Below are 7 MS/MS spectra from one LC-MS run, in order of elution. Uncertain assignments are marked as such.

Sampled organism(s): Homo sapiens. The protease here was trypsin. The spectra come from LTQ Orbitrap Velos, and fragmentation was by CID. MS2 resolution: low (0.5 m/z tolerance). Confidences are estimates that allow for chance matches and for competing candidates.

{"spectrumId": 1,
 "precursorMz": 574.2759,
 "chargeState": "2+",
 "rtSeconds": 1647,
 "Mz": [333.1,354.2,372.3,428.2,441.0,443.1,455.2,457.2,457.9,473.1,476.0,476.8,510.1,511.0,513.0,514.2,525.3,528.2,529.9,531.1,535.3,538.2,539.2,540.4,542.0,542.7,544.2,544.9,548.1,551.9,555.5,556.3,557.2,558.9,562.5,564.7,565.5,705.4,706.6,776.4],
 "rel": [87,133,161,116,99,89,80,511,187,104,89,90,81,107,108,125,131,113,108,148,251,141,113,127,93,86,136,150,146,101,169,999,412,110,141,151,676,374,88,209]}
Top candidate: AYHAGLSDSAR
P(correct): 99%
Molecular formula: C48H74N16O17; Monoisotopic mass: 1146.5418 Da; Precursor mass error: -4.0 ppm; Precursor neutral mass: 1146.537 Da; Residues the ladder does not order: A1-Y2, G5-L6, S7-D8, S9-R11
What each peak is: 333.1 -> y3 | 535.3 -> y5 | 705.4 -> y7 | 776.4 -> y8 | 457.2 -> y9++ | 372.3 -> b3 | 443.1 -> b4 | 354.2 -> b3-H2O | 565.5 -> precursor-H2O++ | 706.6 -> y7 isotope

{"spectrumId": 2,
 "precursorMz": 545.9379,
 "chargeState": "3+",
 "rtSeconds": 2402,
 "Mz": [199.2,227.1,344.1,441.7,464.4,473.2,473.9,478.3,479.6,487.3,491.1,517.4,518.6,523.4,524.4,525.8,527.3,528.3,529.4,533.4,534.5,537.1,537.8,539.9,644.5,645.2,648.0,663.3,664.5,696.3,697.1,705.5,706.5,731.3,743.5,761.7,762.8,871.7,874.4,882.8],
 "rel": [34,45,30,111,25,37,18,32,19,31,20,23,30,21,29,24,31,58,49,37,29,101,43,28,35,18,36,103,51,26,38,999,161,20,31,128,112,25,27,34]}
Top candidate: ILDDSKDSVGDSLSGK
P(correct): 90%
Molecular formula: C67H114N18O29; Monoisotopic mass: 1634.7999 Da; Precursor mass error: -4.9 ppm; Precursor neutral mass: 1634.792 Da; Residues the ladder does not order: D4-S8, G10-D11, S12-K16
What each peak is: 491.1 -> y5 | 663.3 -> y7 | 648.0 -> y13++ | 705.5 -> y14++ | 761.7 -> y15++ | 227.1 -> b2 | 874.4 -> b8 | 487.3 -> b9++ | 473.2 -> y5-H2O | 199.2 -> a2 | 664.5 -> y7 isotope

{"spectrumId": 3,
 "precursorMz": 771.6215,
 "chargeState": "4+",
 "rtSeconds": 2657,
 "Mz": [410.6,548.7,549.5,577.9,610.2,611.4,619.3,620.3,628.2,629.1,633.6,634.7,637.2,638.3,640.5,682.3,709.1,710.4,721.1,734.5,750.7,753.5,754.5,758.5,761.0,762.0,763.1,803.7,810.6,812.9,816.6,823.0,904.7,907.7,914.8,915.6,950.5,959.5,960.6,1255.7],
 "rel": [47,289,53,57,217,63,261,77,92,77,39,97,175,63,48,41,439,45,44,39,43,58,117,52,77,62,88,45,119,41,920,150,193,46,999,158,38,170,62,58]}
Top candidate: AGADGPPAPPGAPQAPSPPQGSPQDQ[Deamidated]HHFLR
P(correct): 30%
Next best: AGADGPPAPPGAPQAPSPPQGSPQ[Deamidated]DQHHFLR, probability 30%; AGADGPPAPPGAPQAPSPPQ[Deamidated]GSPQDQHHFLR, probability 25%; another sequence or form, probability 15%
Precursor neutral mass: 3082.457 Da
What each peak is for the leading candidate: 823.0 -> y14++ | 914.8 -> y16++ | 950.5 -> y17++ | 816.6 -> y23+++ | 637.2 -> b8 | 734.5 -> b9 | 959.5 -> b12 | 1255.7 -> b15 | 810.6 -> y23-H2O+++ | 619.3 -> b8-H2O or b15-H2O++ | 628.2 -> b15++ or y17-H2O+++ | 709.1 -> y19+++ or y5 | 638.3 -> b8 isotope | 960.6 -> b12 isotope

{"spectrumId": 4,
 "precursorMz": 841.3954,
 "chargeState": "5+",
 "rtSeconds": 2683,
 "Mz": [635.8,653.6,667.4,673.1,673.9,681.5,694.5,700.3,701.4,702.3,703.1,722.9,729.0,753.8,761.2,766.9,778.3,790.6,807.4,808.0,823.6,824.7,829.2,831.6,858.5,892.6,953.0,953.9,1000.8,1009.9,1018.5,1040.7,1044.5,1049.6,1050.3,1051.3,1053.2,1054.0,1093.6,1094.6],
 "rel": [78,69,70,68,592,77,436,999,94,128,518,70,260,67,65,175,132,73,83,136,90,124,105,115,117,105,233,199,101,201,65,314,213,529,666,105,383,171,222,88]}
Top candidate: VDLHTSGEHSELVQEENLSPGTQTPSNDKASM[Oxidation]LQEYSK as its M+1 isotope
P(correct): 45%
Next best: VDLHTSGEHSELVQEENLSP[Oxidation]GTQTPSNDKASMLQEYSK as its M+1 isotope, probability 20%; VDLHTSGEHSELVQEENLSPGTQTPSN[Deamidated]DKASM[Oxidation]LQEYSK, probability 10%; another sequence or form, probability 25%
Precursor neutral mass: 4201.941 Da (M+1 peak)
What each peak is for the leading candidate: 807.4 -> y14++ | 1049.6 -> y19++ | 700.3 -> y19+++ | 703.1 -> b13++ | 831.6 -> b15++ | 953.0 -> b17++ | 1053.2 -> b19++ | 766.9 -> b14++ or y21+++

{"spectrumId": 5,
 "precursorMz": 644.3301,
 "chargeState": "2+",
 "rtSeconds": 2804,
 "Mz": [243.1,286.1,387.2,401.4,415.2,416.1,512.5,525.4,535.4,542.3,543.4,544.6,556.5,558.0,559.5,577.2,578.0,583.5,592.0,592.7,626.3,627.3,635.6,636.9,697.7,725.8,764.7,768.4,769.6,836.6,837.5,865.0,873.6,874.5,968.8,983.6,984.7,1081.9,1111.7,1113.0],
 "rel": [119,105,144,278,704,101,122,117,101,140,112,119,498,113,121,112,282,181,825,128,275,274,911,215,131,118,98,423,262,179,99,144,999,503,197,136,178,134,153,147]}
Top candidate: IGDEPPKVFQAS
P(correct): 99%
Molecular formula: C58H90N14O19; Monoisotopic mass: 1286.6507 Da; Precursor mass error: -3.9 ppm; Precursor neutral mass: 1286.646 Da; Residues the ladder does not order: I1-G2, P6-V8
What each peak is: 873.6 -> y8 | 559.5 -> y10++ | 286.1 -> b3 | 415.2 -> b4 | 512.5 -> b5 | 836.6 -> b8 | 983.6 -> b9 | 1111.7 -> b10 | 556.5 -> b10++ | 592.0 -> b11++ | 387.2 -> a4 | 635.6 -> precursor-H2O++ | 416.1 -> b4 isotope | 837.5 -> b8 isotope | 874.5 -> y8 isotope

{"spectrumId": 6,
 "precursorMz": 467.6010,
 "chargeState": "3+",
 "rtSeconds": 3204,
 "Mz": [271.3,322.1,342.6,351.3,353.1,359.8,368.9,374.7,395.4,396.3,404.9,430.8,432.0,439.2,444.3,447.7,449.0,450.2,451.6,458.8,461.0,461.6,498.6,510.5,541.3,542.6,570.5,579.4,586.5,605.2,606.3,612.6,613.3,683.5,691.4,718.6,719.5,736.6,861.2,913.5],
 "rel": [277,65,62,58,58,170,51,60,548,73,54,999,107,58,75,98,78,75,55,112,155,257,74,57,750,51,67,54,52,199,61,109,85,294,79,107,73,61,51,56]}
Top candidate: K[Dimethyl]MFP[Oxidation]GLAAPSLPK
P(correct): 40%
Next best: K[Dimethyl]M[Oxidation]FPGLAAPSLPK, probability 40%; [Dimethyl]-KM[Oxidation]FPGLAAPSLPK, probability 5%; another sequence or form, probability 15%
Positional isomers that this scan does not fully resolve.
Precursor neutral mass: 1399.781 Da
What each peak is for the leading candidate: 444.3 -> y4 | 541.3 -> y5 | 612.6 -> y6 | 683.5 -> y7 | 342.6 -> y7++ | 605.2 -> b5 | 718.6 -> b6 | 359.8 -> b6++ | 395.4 -> b7++ | 430.8 -> b8++ | 579.4 -> b11++ | 271.3 -> b2-NH3 or y5++ | 461.6 -> precursor-H2O+++ | 606.3 -> b5 isotope

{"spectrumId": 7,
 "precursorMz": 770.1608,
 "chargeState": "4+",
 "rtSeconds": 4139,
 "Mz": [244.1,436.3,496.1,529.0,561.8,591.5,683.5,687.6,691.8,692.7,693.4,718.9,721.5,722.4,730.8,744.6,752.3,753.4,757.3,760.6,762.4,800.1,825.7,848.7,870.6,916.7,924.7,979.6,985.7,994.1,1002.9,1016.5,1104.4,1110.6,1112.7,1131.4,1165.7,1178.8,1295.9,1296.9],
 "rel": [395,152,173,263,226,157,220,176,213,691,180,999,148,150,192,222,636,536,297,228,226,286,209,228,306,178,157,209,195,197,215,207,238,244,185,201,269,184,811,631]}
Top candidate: RPQQPNPPSAPLVPGLLDQSNPLSTPMPK as its M+1 isotope
P(correct): 35%
Next best: RPQQPNPPSAPLVPGLLDQSN[Deamidated]PLSTPMPK, probability 15%; another sequence or form, probability 50%
Either deamidation, or the instrument picked a heavier isotope.
Precursor neutral mass: 3076.614 Da (M+1 peak)
What each peak is for the leading candidate: 244.1 -> y2 | 870.6 -> y8 | 1002.9 -> y19++ | 1178.8 -> y23++ | 721.5 -> b6 | 691.8 -> b13++ | 825.7 -> b16++ | 1104.4 -> b21++ | 985.7 -> b9-NH3